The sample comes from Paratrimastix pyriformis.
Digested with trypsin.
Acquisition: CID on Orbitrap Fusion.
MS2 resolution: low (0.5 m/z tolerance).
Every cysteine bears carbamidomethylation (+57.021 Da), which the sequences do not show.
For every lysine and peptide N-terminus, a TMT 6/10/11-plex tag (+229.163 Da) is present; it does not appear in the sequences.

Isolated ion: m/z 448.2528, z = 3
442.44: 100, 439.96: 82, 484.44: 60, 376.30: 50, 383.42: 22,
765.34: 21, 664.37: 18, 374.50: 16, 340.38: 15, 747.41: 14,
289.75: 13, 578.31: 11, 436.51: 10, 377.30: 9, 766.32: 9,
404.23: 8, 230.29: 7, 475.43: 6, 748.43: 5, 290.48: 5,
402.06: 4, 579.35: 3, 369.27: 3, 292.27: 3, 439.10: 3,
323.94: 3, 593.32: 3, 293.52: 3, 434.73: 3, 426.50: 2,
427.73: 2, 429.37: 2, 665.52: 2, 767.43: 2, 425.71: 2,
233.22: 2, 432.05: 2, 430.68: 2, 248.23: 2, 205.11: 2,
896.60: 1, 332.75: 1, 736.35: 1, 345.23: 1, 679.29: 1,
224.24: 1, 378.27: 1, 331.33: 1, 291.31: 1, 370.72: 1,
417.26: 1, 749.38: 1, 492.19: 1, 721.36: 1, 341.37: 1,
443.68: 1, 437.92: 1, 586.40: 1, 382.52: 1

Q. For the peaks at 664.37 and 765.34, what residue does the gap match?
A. Difference 100.97, in line with threonine (T) (residue mass 101.05).

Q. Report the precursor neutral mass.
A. Computed: 1341.737 Da. Method: (m/z − 1.00728) × 3.

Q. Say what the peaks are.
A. y1 +K 376.30, y3 +MA 578.31, y3++ 289.75, y4++ +T 340.38, y6++ +TA 426.50, b3 +DFT 593.32, b4 +A 664.37, b5 +T 765.34, b5++ 383.42, b7++ +MA 484.44, y2-H2O 429.37, b5-H2O 747.41, b5-H2O++ 374.50, b6-H2O++ 439.96, precursor-H2O+++ 442.44, y1 M+1 377.30, y3 M+1 579.35, b4 M+1 665.52, b5-H2O M+1 748.43, b5 M+1 766.32

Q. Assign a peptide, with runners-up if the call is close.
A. {"DFTATMAK": "99%"}

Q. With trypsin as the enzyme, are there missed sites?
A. Zero.

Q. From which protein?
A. pyruvate dehydrogenase (NADP(+)) (B0F472), residues 367 to 374 (not unique: other genes encoding it, 1).

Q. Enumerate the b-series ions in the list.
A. b3, b4, b5 and b7.

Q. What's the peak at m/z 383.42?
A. The peak at m/z 383.42 is assigned to b5++, which represents the first 5 residues (DFTAT), charge 2+.